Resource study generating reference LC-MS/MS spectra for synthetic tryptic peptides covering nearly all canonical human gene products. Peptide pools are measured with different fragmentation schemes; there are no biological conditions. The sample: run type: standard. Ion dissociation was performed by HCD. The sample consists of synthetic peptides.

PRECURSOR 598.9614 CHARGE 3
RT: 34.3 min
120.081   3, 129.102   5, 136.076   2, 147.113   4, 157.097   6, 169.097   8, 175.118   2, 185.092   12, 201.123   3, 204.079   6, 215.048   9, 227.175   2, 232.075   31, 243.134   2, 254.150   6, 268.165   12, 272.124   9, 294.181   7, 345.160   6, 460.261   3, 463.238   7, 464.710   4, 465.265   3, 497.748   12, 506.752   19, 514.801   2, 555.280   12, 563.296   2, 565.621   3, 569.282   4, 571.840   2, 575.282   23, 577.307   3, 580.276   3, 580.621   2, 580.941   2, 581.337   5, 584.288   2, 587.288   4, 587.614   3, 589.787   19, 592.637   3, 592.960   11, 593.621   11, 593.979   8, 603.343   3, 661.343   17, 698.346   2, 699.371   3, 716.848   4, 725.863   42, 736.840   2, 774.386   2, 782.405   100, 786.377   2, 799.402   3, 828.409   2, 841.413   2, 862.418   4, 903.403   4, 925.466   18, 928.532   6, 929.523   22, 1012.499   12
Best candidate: AC(cam)LEC(cam)ELTSKDVTLR - 99%
Theoretical neutral mass: 1793.8652 Da
Precursor mass error: -1.6 ppm
Explained intensity: 47%
Bonds covered: 8 of 14
Observed mass: 1793.862 Da
Ions assigned: 175.118 -> y1; 603.343 -> y5; 460.261 -> y8^2; 581.337 -> y10^2; 661.343 -> y11^2; 725.863 -> y12^2; 782.405 -> y13^2; 862.418 -> y14^2; 575.282 -> y14^3; 232.075 -> b2; 345.160 -> b3; 716.848 -> y12-H2O^2; 204.079 -> a2; 592.960 -> precursor-H2O^3; 201.123 -> int. VT; 243.134 -> int. LE